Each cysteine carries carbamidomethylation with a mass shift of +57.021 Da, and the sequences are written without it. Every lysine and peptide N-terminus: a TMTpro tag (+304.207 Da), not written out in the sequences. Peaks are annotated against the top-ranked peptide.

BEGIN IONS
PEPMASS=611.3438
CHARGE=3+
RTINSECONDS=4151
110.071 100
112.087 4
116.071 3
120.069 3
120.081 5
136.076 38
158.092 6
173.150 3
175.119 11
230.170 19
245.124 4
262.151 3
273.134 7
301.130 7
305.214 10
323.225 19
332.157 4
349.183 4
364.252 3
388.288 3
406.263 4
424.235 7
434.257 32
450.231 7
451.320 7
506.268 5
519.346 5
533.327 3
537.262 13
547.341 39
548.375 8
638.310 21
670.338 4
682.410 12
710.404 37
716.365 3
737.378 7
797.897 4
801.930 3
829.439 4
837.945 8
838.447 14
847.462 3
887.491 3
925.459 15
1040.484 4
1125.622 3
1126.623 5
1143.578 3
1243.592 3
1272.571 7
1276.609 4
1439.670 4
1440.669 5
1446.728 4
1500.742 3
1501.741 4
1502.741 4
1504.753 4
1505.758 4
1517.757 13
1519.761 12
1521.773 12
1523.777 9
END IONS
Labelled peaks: y_1 +K at 451.320, y_7 at 1143.578, b_2 +ID at 533.327, b_5-NH3 at 887.491, imm. R-NH3 at 112.087, imm. F at 120.081, whole tag at 305.214
Best match: IDRTNFSNEK
Estimated probability: 90%
Alternatives: none
Explained intensity: 6% | Bond coverage: 3 of 9 | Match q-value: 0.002 | Protein match: Acylphosphatase-2 (ACYP2, P14621) | Location: 76-85

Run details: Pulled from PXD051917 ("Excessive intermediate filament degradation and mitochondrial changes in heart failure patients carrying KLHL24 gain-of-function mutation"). Taxon: Homo sapiens. The protein sample was treated with trypsin for digestion. The measurements used Orbitrap Exploris 480 as the mass spectrometer and HCD for fragmentation.